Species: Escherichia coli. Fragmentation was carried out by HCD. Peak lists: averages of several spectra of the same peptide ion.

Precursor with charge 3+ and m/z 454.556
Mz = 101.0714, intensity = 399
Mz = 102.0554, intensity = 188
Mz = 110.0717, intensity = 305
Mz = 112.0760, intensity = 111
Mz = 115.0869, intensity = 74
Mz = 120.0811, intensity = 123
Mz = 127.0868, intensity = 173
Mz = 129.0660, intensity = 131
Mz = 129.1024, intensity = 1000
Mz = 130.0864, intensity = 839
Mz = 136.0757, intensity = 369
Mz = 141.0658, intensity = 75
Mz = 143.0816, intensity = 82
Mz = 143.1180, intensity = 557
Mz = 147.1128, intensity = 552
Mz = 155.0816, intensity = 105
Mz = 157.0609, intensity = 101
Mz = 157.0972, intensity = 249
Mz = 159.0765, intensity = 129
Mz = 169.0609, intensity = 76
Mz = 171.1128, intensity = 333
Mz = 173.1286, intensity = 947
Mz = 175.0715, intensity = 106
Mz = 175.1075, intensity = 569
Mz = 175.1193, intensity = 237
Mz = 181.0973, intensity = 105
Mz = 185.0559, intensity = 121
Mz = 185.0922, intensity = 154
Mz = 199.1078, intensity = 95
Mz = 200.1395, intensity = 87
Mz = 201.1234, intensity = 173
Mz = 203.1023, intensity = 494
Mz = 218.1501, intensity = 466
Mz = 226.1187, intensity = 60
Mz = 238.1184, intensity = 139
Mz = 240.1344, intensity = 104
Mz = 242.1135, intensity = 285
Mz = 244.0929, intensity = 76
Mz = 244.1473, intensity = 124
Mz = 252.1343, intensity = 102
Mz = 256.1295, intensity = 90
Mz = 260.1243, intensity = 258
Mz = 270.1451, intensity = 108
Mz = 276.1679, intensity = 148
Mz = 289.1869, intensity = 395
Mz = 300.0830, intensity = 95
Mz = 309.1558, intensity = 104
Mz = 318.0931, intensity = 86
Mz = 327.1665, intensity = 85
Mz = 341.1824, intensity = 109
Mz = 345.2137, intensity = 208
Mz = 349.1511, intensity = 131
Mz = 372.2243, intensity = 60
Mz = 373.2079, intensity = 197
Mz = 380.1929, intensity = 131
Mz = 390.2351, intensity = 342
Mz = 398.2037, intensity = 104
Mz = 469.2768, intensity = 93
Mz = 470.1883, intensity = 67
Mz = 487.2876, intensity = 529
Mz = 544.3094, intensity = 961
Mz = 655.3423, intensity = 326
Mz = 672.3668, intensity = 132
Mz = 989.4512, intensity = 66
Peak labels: y(1) (147.1128) | y(2) (218.1501) | y(3) (289.1869) | y(4) (390.2351) | y(5) (487.2876) | y(5)++ (244.1473) | y(6) (544.3094) | y(7) (672.3668) | y(10) (989.4512) | b(2) (203.1023) | b(3) (260.1243) | b(4) (373.2079) | y(1)-H2O (129.1024) | y(1)-NH3 (130.0864) | y(2)-H2O (200.1395) | y(2)-NH3 (201.1234) | y(4)-H2O (372.2243) | y(5)-H2O (469.2768) | y(7)-NH3 (655.3423) | b(2)-H2O (185.0922) | b(3)-H2O (242.1135) | a(2) (175.1075) | a(4) (345.2137) | int(AA-CO) (115.0869) | int(GP-CO) (127.0868) | int(TG-H2O) (141.0658) | int(AA) (143.0816) | int(GL-CO) (143.1180) | int(GP) (155.0816) | int(TG) (159.0765) | int(GL) (171.1128) | int(PT-H2O) (181.0973) | int(PT) (199.1078) | int(GPT-H2O) (238.1184) | int(DQ) (244.0929) | int(PTA-H2O) (252.1343) | int(GPT) (256.1295) | int(PTA) (270.1451) | int(DSD-H2O) (300.0830) | int(DSD) (318.0931) | int(GPTA) (327.1665) | int(PTAA) (341.1824) | immonium Q (101.0714)
Suggested sequence: TTGLDSDQGPTAAK
Match confidence: 0.99
Elemental formula: C55H92N16O24
Calculated monoisotopic mass: 1360.6470 Da
Matched intensity: 74%
Cleavages seen: 10 of 13